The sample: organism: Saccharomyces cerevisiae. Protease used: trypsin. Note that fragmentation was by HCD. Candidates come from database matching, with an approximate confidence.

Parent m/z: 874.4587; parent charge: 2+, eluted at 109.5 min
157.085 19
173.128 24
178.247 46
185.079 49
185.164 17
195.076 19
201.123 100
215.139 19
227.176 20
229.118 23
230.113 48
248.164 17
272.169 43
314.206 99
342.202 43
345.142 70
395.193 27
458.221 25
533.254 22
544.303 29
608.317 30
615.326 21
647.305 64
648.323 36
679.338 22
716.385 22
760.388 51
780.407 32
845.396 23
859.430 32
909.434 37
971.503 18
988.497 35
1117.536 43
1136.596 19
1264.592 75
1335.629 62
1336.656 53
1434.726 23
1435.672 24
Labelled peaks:
533.254 → y4
647.305 → y5 +N
760.388 → y6 +I
988.497 → y8 +EV
1117.536 → y9 +E
1264.592 → y10 +F
1335.629 → y11 +A
1434.726 → y12 +V
201.123 → b2 +SL
314.206 → b3 +L
173.128 → a2
227.176 → int. LL
229.118 → int. EV
342.202 → int. EVI
Candidate sequences:
#1 SLLVAFEEVINQEEK - secure
Chemical formula: C78H126N18O27 | Mass error: -0.6 ppm | Intensity explained: 46% | Bonds covered: 9 of 14